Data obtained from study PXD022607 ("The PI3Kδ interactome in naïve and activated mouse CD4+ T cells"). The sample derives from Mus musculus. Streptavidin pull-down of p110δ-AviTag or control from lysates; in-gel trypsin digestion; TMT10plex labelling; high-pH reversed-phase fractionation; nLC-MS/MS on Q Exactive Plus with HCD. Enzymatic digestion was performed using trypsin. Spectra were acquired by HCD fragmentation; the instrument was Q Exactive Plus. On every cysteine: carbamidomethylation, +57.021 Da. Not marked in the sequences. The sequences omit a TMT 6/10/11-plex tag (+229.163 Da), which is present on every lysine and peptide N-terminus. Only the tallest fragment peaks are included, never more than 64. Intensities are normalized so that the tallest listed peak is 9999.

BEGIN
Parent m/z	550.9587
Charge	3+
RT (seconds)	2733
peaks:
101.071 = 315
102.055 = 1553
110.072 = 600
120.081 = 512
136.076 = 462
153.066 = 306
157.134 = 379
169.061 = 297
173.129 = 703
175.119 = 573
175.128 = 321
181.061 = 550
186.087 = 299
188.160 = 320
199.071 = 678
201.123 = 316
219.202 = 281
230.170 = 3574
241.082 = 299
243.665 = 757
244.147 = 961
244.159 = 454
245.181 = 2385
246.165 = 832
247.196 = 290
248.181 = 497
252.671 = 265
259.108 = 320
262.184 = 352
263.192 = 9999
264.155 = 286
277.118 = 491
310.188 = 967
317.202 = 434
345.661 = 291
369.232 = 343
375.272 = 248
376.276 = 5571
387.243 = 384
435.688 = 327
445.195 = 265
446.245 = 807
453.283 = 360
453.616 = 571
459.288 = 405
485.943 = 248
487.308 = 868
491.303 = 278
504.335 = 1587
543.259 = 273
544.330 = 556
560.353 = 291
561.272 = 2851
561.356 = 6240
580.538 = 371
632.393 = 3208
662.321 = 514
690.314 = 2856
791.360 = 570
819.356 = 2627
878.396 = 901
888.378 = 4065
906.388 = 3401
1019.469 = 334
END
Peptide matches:
- SEDEESLAGQK (prob. 90%)
Molecular formula: C63[13C]8H117N15[15N]2O27 | Mass error: +1.7 ppm | Share of listed intensity explained: 62% | Backbone bonds with an ion: 10 of 10 | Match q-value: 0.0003 | Source protein: Microspherule protein 1 (Mcrs1, Q99L90) | Position in protein: 22-32
Ion assignments:
| m/z | ion |
|---|---|
| 101.071 | imm. Q |
| 102.055 | imm. E |
| 173.129 | int(SL-CO) |
| 186.087 | int(GQ) |
| 201.123 | int(SL) |
| 230.170 | whole tag |
| 244.159 | y2-NH3^2 |
| 252.671 | y2^2 |
| 317.202 | b1 |
| 376.276 | y1 |
| 446.245 | b2 |
| 487.308 | y2-NH3 |
| 504.335 | y2 |
| 543.259 | b3-H2O |
| 544.330 | y3-NH3 |
| 561.272 | b3 |
| 561.356 | y3 |
| 632.393 | y4 |
| 662.321 | a4 |
| 690.314 | b4 |
| 791.360 | a5 |
| 819.356 | b5 |
| 878.396 | a6 |
| 888.378 | b6-H2O |
| 906.388 | b6 |
| 1019.469 | b7 |